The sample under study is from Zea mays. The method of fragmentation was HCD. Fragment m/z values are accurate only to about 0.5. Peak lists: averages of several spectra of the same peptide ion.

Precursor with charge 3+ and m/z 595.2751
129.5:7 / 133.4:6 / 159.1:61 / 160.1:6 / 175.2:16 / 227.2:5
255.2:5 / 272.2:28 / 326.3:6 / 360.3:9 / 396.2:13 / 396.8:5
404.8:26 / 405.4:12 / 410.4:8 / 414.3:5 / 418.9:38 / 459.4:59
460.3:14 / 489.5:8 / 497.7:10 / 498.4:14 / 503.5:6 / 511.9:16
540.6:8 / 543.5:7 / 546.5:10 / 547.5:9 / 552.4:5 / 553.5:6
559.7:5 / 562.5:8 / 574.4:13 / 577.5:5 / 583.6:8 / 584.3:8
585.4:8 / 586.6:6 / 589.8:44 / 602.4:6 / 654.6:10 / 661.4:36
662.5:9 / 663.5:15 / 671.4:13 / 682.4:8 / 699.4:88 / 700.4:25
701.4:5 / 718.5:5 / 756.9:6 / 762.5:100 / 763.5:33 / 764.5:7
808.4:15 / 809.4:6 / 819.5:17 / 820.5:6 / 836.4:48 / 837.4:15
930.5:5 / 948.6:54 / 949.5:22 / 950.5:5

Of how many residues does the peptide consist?
Number of residues: 15.

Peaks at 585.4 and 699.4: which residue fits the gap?
With a residue mass of 114.0, asparagine (N) matches the gap of 114.0.

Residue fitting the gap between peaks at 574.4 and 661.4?
The peaks are 87.0 apart, matching serine (S) with residue mass 87.0.

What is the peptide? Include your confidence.
RDPESNHWTSDVGQR
P(correct): 0.99

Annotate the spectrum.
175.2: y1 | 360.3: y3 | 459.4: y4 | 574.4: y5 | 661.4: y6 | 762.5: y7 | 948.6: y8 | 756.9: y13(2+) | 272.2: b2 | 498.4: b4 | 585.4: b5 | 699.4: b6 | 836.4: b7 | 418.9: b7(2+) | 511.9: b8(2+) | 562.5: b9(2+) | 663.5: b11(2+) | 930.5: y8-18 | 255.2: b2-17 | 682.4: b6-17 | 819.5: b7-17 | 654.6: b11-18(2+) | 671.4: a6 | 589.8: precursor-18(3+) | 159.1: imm W | 460.3: y4+i | 662.5: y6+i | 700.4: b6+i | 763.5: y7+i | 820.5: b7-17+i | 837.4: b7+i | 949.5: y8+i

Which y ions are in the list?
y1, y3, y4, y5, y6, y7, y8 and y13.

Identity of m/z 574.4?
mz=574.4; ion=y5; description=the last 5 residues (DVGQR), charge 1+

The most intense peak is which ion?
The signal at m/z 762.5 corresponds to y7, namely the last 7 residues (TSDVGQR), charge 1+.

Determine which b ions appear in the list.
b2, b4, b5, b6, b7, b8, b9 and b11.